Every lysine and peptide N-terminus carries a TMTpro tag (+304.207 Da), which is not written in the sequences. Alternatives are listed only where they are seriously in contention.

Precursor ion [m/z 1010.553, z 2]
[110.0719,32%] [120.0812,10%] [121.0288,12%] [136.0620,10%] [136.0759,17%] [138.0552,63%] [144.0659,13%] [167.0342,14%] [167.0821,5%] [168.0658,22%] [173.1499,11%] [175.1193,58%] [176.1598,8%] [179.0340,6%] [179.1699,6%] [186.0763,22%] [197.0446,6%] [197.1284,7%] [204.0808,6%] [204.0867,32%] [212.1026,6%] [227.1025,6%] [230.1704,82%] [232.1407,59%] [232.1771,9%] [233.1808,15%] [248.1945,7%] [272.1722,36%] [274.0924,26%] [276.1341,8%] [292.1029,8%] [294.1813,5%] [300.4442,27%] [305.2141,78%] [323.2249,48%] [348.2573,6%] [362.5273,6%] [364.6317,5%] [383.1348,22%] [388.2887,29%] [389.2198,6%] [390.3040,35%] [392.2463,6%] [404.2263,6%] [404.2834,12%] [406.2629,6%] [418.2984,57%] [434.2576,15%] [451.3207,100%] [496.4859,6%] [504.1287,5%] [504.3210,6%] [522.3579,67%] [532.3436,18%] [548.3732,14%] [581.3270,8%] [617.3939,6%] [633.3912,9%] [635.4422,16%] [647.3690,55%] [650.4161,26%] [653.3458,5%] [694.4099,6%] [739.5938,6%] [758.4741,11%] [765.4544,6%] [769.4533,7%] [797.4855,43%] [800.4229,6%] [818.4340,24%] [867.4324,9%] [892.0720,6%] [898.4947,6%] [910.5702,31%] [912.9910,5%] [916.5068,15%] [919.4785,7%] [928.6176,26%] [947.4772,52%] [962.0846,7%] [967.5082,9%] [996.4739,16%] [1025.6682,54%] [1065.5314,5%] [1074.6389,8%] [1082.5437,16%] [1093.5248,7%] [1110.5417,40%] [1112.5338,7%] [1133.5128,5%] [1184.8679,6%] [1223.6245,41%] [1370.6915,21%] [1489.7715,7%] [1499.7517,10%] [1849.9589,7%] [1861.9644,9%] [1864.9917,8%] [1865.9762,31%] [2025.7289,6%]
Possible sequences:
1. LNDGNEYLFQAK [high]
Modified residues: only the fixed ones
Calculated monoisotopic mass: 2019.0922 Da
Explained intensity: 40%
Bonds covered: 10 of 11
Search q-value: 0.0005
Protein: Spectrin beta chain, non-erythrocytic 1 (SPTBN1, Q01082)
Protein's organism: Homo sapiens
Residues the ladder does not order: G4-N5
Explained peaks:
m/z 451.3207: y1
m/z 305.2141: whole tag
m/z 522.3579: y2
m/z 418.2984: b1
m/z 647.3690: b3
m/z 947.4772: b6
m/z 797.4855: y4
m/z 1223.6245: b8
m/z 1110.5417: b7
m/z 390.3040: a1
m/z 910.5702: y5
m/z 650.4161: y3
m/z 818.4340: b5
m/z 1370.6915: b9
m/z 532.3436: b2
m/z 136.0759: Y immonium
m/z 1082.5437: a7
m/z 120.0812: F immonium
m/z 633.3912: y3-NH3
m/z 919.4785: a6
m/z 389.2198: internal-LFQ
m/z 800.4229: b5-H2O

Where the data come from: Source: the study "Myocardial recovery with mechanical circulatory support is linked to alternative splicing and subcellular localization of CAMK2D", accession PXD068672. The analysed material came from Homo sapiens. SP3 digestion with Lys-C/trypsin, serial TiO2 then Fe-NTA phosphopeptide enrichment, TMTpro labelling, high-pH reversed-phase fractionation into 12 fractions, nanoLC C18 on Q Exactive HF-X, MS2 by HCD. Experimental condition: material: left ventricular myocardium. Protease used: trypsin. The instrument was Q Exactive HF-X. Charge deconvolution was applied to those fragments whose charge was readable.